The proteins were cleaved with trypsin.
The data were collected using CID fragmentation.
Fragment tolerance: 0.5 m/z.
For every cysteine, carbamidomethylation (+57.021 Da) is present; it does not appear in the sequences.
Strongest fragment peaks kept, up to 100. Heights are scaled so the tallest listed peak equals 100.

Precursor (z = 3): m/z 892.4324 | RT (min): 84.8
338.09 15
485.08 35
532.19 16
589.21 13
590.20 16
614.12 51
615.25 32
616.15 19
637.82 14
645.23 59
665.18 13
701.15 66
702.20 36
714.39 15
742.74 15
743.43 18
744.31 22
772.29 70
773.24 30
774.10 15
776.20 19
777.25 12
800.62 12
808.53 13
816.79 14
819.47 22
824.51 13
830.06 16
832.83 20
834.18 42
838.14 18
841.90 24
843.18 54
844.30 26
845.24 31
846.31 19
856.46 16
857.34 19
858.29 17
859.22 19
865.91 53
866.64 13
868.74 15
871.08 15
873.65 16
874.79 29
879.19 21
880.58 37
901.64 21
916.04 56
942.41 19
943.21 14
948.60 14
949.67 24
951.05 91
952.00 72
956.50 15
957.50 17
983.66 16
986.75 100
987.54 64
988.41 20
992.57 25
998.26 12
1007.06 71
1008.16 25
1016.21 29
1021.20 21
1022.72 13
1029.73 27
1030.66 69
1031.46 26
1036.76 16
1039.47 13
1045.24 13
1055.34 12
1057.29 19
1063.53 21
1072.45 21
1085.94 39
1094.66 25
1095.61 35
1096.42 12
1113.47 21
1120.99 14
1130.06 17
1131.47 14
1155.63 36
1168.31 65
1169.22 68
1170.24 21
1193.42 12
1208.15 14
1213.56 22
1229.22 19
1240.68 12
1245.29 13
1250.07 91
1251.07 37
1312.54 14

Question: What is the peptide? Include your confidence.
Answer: SMFDQTQIQEFKEAFTVIDQNR - firm

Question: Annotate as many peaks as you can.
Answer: 645.23 is y5, 916.04 is b15++, 1155.63 is y19++, 845.24 is y7, 1016.21 is b17++, 992.57 is y8, 744.31 is y6, 1072.45 is b18++, 1063.53 is y9, 846.31 is y7 isotope, 1229.22 is y20++, 1130.06 is b19++, 532.19 is y4, 983.66 is y16++, 338.09 is a3

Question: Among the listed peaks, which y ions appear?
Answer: y4, y5, y6, y7, y8, y9, y16, y19 and y20.

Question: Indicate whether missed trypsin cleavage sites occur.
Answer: Cleavage was missed after K12, for a total of 1.